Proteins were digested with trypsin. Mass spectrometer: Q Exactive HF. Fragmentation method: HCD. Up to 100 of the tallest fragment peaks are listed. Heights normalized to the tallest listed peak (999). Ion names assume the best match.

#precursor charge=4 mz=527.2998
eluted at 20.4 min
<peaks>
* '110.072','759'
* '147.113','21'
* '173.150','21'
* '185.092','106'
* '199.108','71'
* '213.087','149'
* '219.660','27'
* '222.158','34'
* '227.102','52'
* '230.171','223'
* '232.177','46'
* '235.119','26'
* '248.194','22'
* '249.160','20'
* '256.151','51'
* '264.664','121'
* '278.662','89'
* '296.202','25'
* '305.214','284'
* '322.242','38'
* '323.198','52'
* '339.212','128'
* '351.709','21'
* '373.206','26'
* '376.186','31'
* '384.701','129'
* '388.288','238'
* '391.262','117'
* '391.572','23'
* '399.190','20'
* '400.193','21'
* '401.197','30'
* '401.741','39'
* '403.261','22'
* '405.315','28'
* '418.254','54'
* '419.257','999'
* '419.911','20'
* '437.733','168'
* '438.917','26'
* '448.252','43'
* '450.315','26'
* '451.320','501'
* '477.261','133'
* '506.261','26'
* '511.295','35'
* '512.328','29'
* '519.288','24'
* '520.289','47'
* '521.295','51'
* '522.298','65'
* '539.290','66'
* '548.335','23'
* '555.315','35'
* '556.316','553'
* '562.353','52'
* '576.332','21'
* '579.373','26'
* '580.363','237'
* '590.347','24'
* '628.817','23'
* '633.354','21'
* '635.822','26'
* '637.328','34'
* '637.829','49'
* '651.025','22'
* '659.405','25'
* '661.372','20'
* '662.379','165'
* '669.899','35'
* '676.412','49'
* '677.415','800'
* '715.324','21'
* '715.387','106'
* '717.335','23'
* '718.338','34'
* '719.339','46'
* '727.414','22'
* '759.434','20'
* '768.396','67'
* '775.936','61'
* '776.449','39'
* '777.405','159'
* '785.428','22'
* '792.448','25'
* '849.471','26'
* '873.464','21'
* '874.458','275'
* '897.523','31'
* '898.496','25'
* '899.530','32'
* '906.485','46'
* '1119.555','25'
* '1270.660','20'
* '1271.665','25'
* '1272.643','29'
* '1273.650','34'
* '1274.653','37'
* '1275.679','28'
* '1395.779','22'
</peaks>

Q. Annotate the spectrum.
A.
110.072 Imm-H
185.092 int PD-CO
199.108 int PE-CO
213.087 int PD
227.102 int PE
235.119 int HP
278.662 b2++
305.214 whole tag
339.212 y3++
376.186 b4-NH3++
384.701 b4++
391.262 a1
419.257 b1
419.911 b6+++
438.917 b7+++
451.320 y1
477.261 b8+++
539.290 b2-NH3
548.335 int DK[TMTpro]
556.316 b2
562.353 y2-H2O
580.363 y2
659.405 y3-H2O
662.379 int DK[TMTpro]GG
669.899 y7++
677.415 y3
715.387 b8++
727.414 y8++
759.434 int PDK[TMTpro]GG
768.396 b4
775.936 y9++
792.448 y4
849.471 y5
874.458 int PDK[TMTpro]GGD
906.485 y6

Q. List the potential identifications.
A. [TMTpro]-NHPDK[TMTpro]GGDPEK[TMTpro] [very strong, 99%]

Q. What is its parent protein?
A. Chaperone protein dnaJ 3 (ATJ3, Q94AW8), residues 41 to 51 (shared; other genes: 3).